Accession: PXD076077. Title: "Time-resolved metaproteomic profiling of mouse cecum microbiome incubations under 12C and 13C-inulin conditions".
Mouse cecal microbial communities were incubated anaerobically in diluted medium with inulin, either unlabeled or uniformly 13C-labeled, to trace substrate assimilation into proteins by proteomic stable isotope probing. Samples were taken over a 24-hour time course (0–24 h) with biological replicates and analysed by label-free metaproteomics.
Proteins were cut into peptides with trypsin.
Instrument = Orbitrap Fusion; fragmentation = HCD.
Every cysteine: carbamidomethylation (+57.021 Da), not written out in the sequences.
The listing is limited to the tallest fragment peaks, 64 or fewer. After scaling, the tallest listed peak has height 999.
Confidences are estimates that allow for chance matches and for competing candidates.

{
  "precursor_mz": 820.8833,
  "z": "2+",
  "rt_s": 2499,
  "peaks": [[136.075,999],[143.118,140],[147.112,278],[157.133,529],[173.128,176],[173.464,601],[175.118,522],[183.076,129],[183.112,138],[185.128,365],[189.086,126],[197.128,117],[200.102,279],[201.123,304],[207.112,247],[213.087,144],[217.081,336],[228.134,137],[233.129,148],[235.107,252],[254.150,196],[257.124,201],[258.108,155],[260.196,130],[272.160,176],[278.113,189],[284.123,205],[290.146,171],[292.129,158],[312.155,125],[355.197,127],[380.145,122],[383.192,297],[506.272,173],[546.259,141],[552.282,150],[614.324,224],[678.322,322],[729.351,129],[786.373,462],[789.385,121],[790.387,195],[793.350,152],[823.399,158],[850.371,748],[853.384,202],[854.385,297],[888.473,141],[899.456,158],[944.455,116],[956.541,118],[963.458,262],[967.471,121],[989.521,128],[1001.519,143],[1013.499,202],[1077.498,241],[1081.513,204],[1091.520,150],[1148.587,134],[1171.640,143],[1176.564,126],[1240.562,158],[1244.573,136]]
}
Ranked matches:
* ALSEYNLGN[+0.9840]GM[+15.9949]ALDR - 0.98
Mods: deamidation on N9 and oxidation on M11; Chemical formula: C68H109N19O26S; Precursor error: +0.5 ppm; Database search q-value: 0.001; Order taken from the database: A1-L2, N6-L7, N9-L13
Peak labels:
  175.12 y1
  290.15 y2
  793.35 y7
  850.37 y8
  1077.50 y10
  1240.56 y11
  185.13 b2
  272.16 b3
  614.32 y6-CH4SO
  729.35 y7-CH4SO
  786.37 y8-CH4SO
  899.46 y9-CH4SO
  1013.50 y10-CH4SO
  1176.56 y11-CH4SO
  254.15 b3-H2O
  383.19 b4-H2O
  546.26 b5-H2O
  157.13 a2
  380.15 SEY internal
  136.08 immonium Y